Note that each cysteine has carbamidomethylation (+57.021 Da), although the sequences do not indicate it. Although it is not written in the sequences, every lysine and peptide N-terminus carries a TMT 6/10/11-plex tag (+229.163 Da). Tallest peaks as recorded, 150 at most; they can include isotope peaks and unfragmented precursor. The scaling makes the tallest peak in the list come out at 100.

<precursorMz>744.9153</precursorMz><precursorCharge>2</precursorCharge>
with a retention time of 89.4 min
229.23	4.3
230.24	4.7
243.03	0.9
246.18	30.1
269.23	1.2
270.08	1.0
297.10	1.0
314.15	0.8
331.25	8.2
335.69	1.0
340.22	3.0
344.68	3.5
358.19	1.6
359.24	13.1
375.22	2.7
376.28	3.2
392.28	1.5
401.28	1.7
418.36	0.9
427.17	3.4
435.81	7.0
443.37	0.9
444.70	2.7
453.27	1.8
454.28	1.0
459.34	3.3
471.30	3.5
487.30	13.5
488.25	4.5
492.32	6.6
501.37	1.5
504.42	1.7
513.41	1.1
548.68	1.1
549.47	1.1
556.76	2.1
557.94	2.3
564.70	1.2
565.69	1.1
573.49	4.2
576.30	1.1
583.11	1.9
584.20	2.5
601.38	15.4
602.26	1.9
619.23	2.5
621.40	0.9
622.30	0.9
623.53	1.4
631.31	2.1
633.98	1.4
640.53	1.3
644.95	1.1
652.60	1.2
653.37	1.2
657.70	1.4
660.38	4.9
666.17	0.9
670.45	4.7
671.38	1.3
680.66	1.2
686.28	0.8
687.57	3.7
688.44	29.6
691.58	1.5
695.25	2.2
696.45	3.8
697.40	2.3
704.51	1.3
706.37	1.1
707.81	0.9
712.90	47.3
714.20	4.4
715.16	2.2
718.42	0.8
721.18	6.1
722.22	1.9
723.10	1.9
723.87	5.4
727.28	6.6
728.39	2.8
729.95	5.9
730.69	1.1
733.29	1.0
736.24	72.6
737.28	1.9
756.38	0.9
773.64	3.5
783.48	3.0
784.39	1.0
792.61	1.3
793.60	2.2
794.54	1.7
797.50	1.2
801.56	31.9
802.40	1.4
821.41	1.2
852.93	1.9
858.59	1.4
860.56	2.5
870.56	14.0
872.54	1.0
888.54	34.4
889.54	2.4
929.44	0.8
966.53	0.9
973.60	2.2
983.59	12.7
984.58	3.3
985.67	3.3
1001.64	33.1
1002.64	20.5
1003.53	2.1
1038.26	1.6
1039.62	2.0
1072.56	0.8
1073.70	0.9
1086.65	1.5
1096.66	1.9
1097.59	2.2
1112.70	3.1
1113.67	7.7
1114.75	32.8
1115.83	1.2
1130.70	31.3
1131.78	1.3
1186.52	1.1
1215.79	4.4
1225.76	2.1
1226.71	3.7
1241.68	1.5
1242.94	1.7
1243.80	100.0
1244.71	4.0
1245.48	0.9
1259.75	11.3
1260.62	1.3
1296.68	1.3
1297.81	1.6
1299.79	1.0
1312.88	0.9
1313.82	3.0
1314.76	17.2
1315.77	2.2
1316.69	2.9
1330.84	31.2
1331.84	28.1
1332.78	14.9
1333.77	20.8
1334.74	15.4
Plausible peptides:
- EQNSLSLLEAR: secure, 99%
Molecular formula: C60[13C]4H110N17[15N]O22; Calculated mass: 1487.8147 Da; Error: +0.9 ppm; Share of listed intensity explained: 60%; Protein: Arginine/serine-rich protein PNISR (PNISR, Q8TF01); Location: 462-472; Taxon: Homo sapiens; Precursor neutral mass: 1487.816 Da; Residues the ladder does not order: L5-L7
What each peak is: y2-NH3 (229.23) | y2 (246.18) | a1 (331.25) | b1 (359.24) | y3 (375.22) | a2 (459.34) | y4-NH3 (471.30) | b2 (487.30) | a3 (573.49) | b3 or y5 (601.38) | a4 (660.38) | b4 or y6 (688.44) | parent-H2O++ (736.24) | y7 (801.56) | y7 13C (802.40) | a6 (860.56) | b6-H2O or y8-H2O (870.56) | y8 (888.54) | y8 13C (889.54) | a7 (973.60) | b7-H2O (983.59) | b7 (1001.64) | y9 (1002.64) | y9 13C (1003.53) | b8-NH3 (1097.59) | y10-H2O (1112.70) | y10-NH3 (1113.67) | b8 (1114.75) | b8 13C (1115.83) | y10 (1130.70) | y10 13C (1131.78) | a9 (1215.79) | b9-H2O (1225.76) | b9-NH3 (1226.71) | b9 (1243.80) | b9 13C (1244.71) | b10 (1314.76) | b10 13C (1315.77)

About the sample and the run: Sample source (organism): Homo sapiens. Conditions of this sample: run type: fraction series; strain: Jurkat; material: cells; health: T-cell acute lymphoblastic leukemia cell line; time: 4 hours; tmt channels: vehicle (DMSO) x3, ALV1 1 µM, ALV2 1 µM; fraction: 19. The peptides come from proteins digested with trypsin. Acquisition details: instrument Orbitrap Fusion Lumos, fragmentation CID. Expect fragment mass errors of up to 0.5 m/z.